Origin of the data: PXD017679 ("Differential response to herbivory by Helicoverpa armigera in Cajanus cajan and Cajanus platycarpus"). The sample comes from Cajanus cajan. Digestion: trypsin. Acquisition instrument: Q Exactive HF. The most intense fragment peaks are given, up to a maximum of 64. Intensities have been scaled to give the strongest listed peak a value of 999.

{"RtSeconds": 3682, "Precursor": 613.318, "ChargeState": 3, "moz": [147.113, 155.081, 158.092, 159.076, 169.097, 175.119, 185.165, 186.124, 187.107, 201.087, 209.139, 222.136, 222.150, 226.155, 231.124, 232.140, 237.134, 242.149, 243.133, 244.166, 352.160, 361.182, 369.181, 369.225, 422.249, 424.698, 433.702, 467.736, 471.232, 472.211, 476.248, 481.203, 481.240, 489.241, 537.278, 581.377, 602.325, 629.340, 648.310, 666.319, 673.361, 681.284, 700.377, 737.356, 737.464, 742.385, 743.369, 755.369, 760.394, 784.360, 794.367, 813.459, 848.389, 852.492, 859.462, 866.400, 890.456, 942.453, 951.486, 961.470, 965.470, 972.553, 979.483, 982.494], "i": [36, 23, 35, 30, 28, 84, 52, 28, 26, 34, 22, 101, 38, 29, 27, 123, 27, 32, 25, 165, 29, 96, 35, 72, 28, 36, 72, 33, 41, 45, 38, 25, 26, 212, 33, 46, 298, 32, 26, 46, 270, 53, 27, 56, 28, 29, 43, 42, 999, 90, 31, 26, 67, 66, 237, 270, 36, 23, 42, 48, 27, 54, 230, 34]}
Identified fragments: 175.119 is y1+ +R, 232.140 is y2+ +G, 361.182 is y3+ +E, 489.241 is y4+ +Q, 602.325 is y5+ +L, 673.361 is y6+ +A, 760.394 is y7+ +S, 859.462 is y8+ +V, 972.553 is y9+ +L, 186.124 is b2+ +GK, 422.249 is b4+ +HV, 537.278 is b5+ +D, 666.319 is b6+ +E, 737.356 is b7+ +A, 369.181 is b7++, 866.400 is b8+ +E, 433.702 is b8++, 979.483 is b9+ +L, 158.092 is y1-NH3+, 471.232 is y4-H2O+, 472.211 is y4-NH3+, 742.385 is y7-H2O+, 743.369 is y7-NH3+, 169.097 is b2-NH3+, 648.310 is b6-H2O+, 848.389 is b8-H2O+, 424.698 is b8-H2O++, 961.470 is b9-H2O+, 481.240 is b9-H2O++, 951.486 is a9+, 159.076 is int(SA), 187.107 is int(VS), 201.087 is int(EA), 209.139 is int(HV-CO), 237.134 is int(HV), 242.149 is int(LQ), 243.133 is int(EL), 352.160 is int(HVD), 481.203 is int(HVDE)
Hits:
#1 GKHVDEAELVSALQEGR 0.99
Calculated monoisotopic mass: 1836.9330 Da
Matched intensity: 77%
Cleavages seen: 14 of 16
Source protein: glyoxylate reductase (NADP(+)) (KK1_000365, A0A151SH67)
Protein's organism: Cajanus cajan
Neutral mass: 1836.932 Da